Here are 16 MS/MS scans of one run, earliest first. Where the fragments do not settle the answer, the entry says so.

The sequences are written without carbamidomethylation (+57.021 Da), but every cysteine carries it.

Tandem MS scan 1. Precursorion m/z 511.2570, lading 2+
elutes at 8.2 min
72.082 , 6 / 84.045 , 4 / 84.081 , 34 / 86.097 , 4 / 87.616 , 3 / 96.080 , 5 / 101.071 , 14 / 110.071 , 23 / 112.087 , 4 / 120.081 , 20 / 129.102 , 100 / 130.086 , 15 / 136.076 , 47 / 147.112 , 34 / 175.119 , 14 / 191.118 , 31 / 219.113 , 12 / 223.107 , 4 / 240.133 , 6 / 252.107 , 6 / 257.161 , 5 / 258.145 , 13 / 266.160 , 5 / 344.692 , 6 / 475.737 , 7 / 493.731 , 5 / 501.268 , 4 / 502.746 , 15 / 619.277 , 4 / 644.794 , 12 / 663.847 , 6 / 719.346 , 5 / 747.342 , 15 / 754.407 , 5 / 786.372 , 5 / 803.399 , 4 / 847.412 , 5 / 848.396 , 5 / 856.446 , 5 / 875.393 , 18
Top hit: AFDREQQK (confidence 95%)
Interpreted peaks:
  84.045 Imm-E-H2O
  84.081 Imm-K-NH3
  101.071 Imm-Q
  112.087 Imm-R-NH3
  120.081 Imm-F
  129.102 y1-H2O
  130.086 y1-NH3
  147.112 y1
  191.118 a2
  219.113 b2
  257.161 y2-H2O
  258.145 y2-NH3
  344.692 y5^2
  475.737 y7^2
  502.746 p-NH3^2
  619.277 b5
  719.346 a6
  747.342 b6
  786.372 y6-NH3
  803.399 y6
  875.393 b7

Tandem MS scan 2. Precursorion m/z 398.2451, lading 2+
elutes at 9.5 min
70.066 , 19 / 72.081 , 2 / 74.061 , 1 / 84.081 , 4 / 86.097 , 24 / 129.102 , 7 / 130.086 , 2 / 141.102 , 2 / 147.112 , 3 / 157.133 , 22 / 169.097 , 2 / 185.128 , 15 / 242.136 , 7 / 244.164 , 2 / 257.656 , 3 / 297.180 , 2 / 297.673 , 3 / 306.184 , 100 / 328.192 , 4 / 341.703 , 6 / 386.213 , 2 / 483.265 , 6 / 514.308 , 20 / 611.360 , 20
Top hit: IAPPNRK (confidence 80%)
Interpreted peaks:
  70.066 Imm-P
  84.081 Imm-K-NH3
  86.097 Imm-L/I
  129.102 y1-H2O
  130.086 y1-NH3
  141.102 AP-CO internal
  147.112 y1
  157.133 a2
  169.097 AP internal
  185.128 b2
  257.656 y4^2
  297.673 y5-NH3^2
  306.184 y5^2
  341.703 y6^2
  514.308 y4
  611.360 y5

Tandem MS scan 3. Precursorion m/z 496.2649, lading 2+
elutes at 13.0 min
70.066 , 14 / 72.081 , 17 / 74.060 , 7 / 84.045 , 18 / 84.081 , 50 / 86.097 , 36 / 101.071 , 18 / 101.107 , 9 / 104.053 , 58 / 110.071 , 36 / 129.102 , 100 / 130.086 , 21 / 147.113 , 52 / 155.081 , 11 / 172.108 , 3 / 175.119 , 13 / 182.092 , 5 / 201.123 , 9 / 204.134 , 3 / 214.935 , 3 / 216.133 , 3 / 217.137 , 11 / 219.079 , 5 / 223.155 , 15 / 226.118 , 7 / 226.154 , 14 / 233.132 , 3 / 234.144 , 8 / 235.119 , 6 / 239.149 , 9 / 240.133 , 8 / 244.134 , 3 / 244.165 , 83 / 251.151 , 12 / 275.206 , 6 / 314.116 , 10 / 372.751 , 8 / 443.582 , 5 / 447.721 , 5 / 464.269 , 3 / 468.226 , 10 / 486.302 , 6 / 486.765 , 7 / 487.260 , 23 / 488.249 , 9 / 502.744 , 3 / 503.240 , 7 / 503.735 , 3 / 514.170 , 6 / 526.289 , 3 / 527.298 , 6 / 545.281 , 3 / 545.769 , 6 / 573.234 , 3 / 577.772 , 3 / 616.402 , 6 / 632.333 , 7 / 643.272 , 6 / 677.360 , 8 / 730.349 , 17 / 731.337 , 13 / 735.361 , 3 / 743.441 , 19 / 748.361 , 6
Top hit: not identified

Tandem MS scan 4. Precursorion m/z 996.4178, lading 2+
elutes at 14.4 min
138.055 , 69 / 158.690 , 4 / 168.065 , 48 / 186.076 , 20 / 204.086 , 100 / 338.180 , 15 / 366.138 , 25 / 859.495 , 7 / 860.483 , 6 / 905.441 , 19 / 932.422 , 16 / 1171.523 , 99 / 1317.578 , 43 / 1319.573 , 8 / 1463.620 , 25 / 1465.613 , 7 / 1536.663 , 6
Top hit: not identified

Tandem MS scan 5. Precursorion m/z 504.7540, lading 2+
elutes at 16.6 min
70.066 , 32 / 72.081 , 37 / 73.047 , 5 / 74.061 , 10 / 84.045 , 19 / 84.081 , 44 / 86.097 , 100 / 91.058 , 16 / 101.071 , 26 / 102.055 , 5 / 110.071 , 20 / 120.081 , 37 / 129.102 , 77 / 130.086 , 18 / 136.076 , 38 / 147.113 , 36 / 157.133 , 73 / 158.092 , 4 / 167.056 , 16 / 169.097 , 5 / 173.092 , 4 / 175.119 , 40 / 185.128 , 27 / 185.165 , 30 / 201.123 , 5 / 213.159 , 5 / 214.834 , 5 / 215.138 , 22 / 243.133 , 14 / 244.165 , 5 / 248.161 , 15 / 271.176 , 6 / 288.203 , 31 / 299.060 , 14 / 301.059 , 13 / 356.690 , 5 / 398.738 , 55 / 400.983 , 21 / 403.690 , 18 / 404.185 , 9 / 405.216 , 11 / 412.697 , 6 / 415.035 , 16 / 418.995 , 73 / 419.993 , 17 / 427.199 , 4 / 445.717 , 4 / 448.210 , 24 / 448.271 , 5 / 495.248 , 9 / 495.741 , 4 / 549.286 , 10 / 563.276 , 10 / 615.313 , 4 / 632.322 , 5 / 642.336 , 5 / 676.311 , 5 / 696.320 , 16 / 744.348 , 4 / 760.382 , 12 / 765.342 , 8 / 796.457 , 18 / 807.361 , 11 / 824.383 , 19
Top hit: ALQM[Oxidation]DSVTK (confidence 80%)
Interpreted peaks:
  72.081 Imm-V
  74.061 Imm-T
  84.045 Imm-Q-NH3
  84.081 Imm-K-NH3
  86.097 Imm-L/I
  101.071 Imm-Q
  129.102 y1-H2O
  130.086 y1-NH3
  147.113 y1
  157.133 a2
  185.128 b2
  248.161 y2
  403.690 y7-H2O^2
  404.185 y7-NH3^2
  412.697 y7^2
  495.741 p-H2O^2
  549.286 y5
  632.322 y6-CH4SO
  696.320 y6
  760.382 y7-CH4SO
  807.361 y7-NH3
  824.383 y7

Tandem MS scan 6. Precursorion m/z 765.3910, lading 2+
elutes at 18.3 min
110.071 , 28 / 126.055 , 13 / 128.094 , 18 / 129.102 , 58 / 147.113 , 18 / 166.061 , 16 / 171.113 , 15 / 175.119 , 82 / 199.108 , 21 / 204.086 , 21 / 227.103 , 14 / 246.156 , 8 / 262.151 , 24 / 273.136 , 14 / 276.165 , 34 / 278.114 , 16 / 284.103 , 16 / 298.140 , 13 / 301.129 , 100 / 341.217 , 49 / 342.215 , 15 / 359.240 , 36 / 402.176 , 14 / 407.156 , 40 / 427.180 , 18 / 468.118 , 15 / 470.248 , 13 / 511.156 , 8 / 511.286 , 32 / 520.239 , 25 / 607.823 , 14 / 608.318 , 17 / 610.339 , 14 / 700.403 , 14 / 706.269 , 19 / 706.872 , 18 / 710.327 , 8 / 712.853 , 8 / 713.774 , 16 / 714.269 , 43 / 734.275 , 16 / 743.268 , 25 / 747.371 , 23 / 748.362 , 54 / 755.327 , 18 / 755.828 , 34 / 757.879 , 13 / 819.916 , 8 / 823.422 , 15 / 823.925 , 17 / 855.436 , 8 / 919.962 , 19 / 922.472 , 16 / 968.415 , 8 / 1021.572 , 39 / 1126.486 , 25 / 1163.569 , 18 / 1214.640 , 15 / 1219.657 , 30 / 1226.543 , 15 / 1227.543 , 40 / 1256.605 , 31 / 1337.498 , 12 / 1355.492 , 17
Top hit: no confident match

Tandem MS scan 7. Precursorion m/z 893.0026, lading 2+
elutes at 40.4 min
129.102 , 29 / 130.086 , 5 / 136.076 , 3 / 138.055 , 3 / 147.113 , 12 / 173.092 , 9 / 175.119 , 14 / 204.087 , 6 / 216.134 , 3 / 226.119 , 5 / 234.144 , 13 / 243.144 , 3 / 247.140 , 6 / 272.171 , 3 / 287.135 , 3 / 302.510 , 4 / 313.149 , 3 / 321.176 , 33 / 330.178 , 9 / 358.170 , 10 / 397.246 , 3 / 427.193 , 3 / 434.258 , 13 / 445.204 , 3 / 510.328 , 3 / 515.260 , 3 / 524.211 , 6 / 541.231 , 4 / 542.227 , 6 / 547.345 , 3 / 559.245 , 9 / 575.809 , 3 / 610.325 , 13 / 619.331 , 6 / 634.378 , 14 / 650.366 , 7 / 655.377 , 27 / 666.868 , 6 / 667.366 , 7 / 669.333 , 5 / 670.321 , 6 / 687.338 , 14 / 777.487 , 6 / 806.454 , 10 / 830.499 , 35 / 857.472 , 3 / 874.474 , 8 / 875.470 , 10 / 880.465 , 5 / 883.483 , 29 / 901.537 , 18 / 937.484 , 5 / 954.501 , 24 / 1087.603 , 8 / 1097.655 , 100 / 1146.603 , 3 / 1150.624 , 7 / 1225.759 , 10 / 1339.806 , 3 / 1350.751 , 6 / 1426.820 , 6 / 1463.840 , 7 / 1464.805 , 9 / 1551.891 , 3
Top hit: no confident match

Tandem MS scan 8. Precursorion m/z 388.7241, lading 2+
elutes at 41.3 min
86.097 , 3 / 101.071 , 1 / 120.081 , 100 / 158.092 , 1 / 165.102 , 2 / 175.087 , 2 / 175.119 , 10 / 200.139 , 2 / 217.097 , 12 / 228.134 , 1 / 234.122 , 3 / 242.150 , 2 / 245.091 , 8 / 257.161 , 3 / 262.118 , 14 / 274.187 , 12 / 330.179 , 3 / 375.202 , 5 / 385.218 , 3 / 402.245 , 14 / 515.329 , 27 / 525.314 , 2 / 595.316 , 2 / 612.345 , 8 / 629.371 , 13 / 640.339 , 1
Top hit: no peptide assigned

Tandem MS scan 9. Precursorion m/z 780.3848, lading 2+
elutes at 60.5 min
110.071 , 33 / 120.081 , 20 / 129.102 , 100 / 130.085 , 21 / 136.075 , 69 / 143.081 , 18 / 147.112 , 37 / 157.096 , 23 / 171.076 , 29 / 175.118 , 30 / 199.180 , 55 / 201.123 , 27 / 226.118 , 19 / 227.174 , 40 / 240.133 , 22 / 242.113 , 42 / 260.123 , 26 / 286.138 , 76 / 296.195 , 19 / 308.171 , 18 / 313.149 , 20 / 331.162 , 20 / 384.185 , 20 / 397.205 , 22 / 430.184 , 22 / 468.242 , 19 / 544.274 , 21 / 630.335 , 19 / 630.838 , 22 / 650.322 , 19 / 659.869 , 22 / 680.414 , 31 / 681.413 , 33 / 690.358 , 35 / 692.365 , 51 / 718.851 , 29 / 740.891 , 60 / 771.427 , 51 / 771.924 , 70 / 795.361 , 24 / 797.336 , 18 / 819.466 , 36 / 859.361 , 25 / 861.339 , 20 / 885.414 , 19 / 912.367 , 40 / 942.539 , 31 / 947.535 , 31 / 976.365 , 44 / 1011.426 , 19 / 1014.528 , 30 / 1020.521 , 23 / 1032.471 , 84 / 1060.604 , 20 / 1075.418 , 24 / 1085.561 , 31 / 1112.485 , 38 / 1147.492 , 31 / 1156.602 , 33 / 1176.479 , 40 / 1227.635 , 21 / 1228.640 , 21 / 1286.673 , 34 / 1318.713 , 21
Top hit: LLSVDPANYEDAPR (confidence 65%)
Interpreted peaks:
  136.075 Imm-Y
  175.118 y1
  199.180 a2
  227.174 b2
  296.195 b3-H2O
  1032.471 y9
  1147.492 y10

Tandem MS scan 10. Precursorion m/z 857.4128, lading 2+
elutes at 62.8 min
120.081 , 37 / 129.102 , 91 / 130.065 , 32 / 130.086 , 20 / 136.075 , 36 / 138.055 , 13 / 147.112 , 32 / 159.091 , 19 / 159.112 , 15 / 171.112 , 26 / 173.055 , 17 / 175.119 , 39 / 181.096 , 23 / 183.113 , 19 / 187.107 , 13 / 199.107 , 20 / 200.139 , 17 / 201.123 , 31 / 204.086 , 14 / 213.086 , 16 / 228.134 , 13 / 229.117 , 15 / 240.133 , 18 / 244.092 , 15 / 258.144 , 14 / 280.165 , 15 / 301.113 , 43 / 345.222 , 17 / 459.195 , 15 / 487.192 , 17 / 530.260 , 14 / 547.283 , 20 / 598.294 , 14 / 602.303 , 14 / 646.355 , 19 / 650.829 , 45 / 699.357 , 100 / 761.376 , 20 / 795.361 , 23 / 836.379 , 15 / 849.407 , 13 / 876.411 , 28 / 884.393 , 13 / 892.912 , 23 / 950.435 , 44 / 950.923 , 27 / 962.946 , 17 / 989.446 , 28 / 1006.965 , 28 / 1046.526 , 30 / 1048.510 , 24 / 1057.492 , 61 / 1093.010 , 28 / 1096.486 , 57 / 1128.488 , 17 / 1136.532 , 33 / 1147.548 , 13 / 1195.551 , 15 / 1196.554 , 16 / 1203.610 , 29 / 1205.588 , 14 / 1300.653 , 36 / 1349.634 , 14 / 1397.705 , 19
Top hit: MANPPPLMEGESLATR (confidence 40%)
Interpreted peaks:
  175.119 y1
  602.303 y11^2
  650.829 y12^2
  699.357 y13^2
  1203.610 y11
  1300.653 y12
  1349.634 b13-H2O
  1397.705 y13

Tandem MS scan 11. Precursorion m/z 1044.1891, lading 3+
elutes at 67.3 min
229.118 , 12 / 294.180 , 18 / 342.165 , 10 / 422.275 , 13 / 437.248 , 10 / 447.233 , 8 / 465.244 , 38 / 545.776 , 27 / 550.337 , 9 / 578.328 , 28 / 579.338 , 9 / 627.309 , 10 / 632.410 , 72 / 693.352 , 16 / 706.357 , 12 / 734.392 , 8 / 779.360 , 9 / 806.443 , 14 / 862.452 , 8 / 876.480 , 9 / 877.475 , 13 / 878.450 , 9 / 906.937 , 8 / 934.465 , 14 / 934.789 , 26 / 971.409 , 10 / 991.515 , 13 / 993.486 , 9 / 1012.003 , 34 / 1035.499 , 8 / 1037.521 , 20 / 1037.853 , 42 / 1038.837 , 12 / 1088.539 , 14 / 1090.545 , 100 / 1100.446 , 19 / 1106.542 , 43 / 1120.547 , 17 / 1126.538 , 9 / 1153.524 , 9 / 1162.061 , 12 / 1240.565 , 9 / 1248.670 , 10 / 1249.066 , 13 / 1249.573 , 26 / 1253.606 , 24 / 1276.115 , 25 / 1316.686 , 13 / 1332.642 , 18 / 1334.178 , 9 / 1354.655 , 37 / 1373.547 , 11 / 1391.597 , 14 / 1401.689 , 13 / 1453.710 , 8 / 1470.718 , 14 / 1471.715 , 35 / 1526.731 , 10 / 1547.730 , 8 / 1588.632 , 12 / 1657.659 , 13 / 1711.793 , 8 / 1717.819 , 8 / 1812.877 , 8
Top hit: none found

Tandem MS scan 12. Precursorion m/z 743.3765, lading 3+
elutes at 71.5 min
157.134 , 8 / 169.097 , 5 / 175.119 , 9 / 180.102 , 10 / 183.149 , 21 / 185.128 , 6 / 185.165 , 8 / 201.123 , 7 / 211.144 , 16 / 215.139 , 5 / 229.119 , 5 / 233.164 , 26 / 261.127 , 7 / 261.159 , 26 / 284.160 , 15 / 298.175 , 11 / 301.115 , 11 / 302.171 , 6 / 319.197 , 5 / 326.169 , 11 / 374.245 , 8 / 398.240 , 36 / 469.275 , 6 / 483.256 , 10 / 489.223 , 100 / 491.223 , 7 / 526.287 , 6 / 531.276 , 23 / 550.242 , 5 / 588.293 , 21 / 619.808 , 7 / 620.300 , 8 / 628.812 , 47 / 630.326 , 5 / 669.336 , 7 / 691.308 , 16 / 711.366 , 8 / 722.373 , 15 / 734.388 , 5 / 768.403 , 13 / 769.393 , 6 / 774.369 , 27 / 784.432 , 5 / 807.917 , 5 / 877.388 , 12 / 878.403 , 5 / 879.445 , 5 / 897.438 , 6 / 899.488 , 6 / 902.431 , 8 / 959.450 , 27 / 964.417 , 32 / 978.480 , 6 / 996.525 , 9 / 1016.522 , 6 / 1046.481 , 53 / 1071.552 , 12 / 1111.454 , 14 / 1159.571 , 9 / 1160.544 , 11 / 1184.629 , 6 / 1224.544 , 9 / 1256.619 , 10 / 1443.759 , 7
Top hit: no reliable match
Several fragments fit a peptide of similar m/z: LFLM[Oxidation]SWCPDTAK [z=2] - b2 261.159, y3 319.197, b3 374.245, y5 531.276, y6 691.308, y7 877.388, y8 964.417, y9 1111.454, y10 1224.544

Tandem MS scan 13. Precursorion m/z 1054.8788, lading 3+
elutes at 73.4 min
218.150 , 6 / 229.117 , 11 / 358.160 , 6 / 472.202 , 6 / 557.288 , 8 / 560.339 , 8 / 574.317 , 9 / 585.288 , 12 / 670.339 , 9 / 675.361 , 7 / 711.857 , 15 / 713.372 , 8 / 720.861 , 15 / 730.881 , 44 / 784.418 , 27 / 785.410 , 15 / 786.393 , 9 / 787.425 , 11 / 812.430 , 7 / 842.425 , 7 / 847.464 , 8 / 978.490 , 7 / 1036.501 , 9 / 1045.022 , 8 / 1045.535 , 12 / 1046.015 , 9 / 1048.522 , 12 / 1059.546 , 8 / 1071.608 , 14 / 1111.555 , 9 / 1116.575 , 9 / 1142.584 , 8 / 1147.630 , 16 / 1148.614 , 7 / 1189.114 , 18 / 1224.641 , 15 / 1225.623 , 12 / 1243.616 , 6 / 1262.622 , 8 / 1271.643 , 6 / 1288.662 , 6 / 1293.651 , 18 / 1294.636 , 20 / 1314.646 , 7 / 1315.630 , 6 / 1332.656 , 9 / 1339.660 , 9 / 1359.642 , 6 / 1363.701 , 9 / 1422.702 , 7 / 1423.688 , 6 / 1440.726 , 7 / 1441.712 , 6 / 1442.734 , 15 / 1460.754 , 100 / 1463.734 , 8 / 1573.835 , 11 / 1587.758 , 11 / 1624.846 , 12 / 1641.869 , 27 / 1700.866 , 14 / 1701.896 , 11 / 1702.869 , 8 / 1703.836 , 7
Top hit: unidentified

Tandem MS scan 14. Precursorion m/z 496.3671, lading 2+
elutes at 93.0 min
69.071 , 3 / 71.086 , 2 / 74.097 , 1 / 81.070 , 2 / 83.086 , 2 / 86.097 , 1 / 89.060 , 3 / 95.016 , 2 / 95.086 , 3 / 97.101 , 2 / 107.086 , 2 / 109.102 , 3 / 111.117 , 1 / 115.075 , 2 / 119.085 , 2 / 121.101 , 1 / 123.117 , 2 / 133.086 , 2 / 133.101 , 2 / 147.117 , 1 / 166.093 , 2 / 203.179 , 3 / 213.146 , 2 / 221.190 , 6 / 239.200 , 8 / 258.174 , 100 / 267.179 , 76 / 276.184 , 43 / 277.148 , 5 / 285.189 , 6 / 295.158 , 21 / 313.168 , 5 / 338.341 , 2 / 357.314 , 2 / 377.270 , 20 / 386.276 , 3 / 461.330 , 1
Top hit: not identified

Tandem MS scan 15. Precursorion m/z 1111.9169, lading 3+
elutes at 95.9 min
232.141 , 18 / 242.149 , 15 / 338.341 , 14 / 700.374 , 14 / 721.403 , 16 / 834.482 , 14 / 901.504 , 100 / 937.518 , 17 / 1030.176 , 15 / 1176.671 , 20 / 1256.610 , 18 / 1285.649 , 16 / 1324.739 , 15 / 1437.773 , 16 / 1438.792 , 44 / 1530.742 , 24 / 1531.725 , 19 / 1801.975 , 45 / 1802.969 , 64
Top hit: unknown

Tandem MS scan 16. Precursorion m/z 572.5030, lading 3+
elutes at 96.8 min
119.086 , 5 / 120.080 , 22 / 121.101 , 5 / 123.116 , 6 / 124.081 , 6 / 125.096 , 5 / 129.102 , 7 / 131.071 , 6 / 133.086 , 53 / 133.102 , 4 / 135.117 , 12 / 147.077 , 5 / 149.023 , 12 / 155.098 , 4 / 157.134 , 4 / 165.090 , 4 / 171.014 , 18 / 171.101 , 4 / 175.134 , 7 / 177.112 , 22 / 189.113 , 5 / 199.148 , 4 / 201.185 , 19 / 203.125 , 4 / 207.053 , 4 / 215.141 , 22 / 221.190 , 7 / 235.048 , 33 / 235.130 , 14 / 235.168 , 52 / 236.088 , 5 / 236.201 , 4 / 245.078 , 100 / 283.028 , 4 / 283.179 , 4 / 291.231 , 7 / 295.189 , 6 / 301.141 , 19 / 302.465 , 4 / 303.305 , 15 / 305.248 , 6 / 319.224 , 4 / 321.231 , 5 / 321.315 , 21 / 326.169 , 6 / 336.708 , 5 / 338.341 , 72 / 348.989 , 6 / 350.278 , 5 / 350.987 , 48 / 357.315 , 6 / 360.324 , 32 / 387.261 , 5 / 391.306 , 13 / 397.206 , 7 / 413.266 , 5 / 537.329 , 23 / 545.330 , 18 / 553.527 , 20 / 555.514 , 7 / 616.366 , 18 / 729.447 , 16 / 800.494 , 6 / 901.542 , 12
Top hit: unidentified

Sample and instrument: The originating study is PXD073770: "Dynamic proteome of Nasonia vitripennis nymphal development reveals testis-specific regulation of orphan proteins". Organism(s): Nasonia vitripennis. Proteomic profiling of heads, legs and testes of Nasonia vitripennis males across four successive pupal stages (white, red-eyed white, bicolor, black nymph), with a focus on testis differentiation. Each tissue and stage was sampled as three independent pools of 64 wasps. Proteolytic enzyme: trypsin. Note that the instrument was Q Exactive HF.